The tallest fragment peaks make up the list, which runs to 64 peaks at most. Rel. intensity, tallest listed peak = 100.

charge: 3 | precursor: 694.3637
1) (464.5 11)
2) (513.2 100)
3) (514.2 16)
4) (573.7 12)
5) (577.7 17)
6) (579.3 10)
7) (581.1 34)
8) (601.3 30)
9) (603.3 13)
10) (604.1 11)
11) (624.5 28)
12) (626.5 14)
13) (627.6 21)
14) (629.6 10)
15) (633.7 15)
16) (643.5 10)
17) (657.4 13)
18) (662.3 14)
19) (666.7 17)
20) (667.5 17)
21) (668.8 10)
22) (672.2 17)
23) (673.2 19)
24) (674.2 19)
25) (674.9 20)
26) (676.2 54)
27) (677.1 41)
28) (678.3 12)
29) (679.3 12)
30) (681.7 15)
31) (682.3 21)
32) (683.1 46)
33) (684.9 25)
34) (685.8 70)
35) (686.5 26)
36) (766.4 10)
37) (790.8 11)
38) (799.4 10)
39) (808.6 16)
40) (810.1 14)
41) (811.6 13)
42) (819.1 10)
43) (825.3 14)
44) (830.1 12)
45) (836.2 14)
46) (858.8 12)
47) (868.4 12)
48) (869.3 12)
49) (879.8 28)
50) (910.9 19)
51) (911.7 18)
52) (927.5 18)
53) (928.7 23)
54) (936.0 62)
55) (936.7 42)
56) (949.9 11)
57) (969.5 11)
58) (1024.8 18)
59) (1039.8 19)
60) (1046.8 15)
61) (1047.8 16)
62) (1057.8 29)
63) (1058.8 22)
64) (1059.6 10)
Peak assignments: 927.5 (y9); 464.5 (y9²⁺); 513.2 (y10²⁺); 928.7 (b8); 1057.8 (b9); 626.5 (b11²⁺ or y6-H2O); 1058.8 (b9 M+1)
Ranked matches:
1. EETKVELVEPPEGAVIGER	good
Monoisotopic mass: 2080.0688 Da; Error: +0.2 ppm; Intensity explained: 16%; Backbone bonds with an ion: 3 of 18; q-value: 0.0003; Neutral mass: 2080.069 Da; Order taken from the database: E1-V8, P11-R19

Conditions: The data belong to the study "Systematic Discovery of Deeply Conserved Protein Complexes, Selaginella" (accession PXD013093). The sample originates from Selaginella moellendorffii. Experimental condition: run type: fraction series; material: green tissue; extract: native protein extract, size exclusion chromatography; fraction: SEC fraction 06. Protease used: trypsin. The mass spectrometer used for acquisition was Orbitrap Fusion Lumos. Fragment tolerance: 0.5 m/z.